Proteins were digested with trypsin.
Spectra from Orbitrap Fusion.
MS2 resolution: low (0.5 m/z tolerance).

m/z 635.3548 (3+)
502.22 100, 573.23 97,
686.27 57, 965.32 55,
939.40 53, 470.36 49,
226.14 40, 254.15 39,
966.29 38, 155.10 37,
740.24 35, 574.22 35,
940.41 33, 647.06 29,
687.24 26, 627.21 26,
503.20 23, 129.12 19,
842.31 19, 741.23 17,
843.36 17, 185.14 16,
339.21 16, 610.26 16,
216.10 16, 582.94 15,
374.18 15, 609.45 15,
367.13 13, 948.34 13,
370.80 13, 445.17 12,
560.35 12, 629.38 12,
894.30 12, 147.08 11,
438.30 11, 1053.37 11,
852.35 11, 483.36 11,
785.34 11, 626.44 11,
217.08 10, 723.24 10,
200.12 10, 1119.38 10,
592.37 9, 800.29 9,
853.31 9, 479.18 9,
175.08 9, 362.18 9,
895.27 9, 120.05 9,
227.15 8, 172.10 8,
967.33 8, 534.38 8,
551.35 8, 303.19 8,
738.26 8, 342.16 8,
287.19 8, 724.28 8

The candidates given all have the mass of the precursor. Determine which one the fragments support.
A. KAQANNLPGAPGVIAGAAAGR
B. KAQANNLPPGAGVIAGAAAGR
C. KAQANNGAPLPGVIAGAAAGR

A, that is, KAQANNLPGAPGVIAGAAAGR.

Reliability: near certain
Identified fragments: y1 175.08; y3 303.19; y4 374.18; y5 445.17; y6 502.22; y7 573.23; y7²⁺ 287.19; y8 686.27; y9 785.34; y10 842.31; y11 939.40; y11²⁺ 470.36; y13²⁺ 534.38; y14²⁺ 582.94; b6 627.21; b7 740.24; b7²⁺ 370.80; b9 894.30; b10 965.32; b10²⁺ 483.36; b12 1119.38; b12²⁺ 560.35; b7-NH3 723.24; b12-H2O²⁺ 551.35; a2 172.10; b2 or b4²⁺ 200.12; b13²⁺ or b6-NH3 610.26; precursor-H2O³⁺ 629.38; y6 isotope 503.20; y7 isotope 574.22; y8 isotope 687.24; b7 isotope 741.23; y11 isotope 940.41; b10 isotope 966.29